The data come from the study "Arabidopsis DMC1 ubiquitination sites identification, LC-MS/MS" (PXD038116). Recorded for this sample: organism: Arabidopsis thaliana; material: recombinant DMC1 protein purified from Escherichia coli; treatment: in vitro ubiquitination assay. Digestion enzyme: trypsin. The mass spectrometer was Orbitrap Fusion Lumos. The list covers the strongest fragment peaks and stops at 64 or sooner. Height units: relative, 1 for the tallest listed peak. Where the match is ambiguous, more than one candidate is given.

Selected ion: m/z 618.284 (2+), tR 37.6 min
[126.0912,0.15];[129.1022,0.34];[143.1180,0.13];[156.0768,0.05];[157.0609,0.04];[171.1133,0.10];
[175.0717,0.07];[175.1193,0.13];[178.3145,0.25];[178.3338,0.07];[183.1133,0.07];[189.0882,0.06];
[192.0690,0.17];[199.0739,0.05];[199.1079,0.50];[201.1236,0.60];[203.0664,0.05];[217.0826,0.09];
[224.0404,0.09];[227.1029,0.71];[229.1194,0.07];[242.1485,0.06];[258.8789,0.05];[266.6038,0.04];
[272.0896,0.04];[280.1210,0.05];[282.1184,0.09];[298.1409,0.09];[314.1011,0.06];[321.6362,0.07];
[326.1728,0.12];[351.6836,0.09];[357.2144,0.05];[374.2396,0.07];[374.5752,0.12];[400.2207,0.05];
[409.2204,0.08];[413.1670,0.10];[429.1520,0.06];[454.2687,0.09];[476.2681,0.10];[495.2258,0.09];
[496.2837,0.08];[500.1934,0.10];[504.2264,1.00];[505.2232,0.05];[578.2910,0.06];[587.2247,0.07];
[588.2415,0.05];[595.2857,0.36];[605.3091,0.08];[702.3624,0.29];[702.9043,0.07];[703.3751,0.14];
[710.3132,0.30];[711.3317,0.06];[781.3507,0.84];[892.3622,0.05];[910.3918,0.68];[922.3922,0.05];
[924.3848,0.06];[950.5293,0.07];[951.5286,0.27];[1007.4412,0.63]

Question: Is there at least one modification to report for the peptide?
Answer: Negative.

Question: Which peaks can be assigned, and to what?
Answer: 175.1193 (y1); 409.2204 (y3); 595.2857 (y5); 710.3132 (y6); 781.3507 (y7); 910.3918 (y8); 1007.4412 (y9); 504.2264 (y9++); 229.1194 (b2); 326.1728 (b3); 495.2258 (y9-H2O++); 201.1236 (a2); 189.0882 (int(ES-CO)); 199.0739 (int(ES-H2O)); 199.1079 (int(PE-CO)); 217.0826 (int(ES)); 227.1029 (int(PE)); 298.1409 (int(PEA)); 413.1670 (int(PEAD))

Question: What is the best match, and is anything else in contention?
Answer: DLPEADGESFR
Assignment confidence: very strong, 99%
Competing matches: -

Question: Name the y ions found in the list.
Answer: y1, y3, y5, y6, y7, y8 and y9.

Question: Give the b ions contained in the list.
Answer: b2 and b3.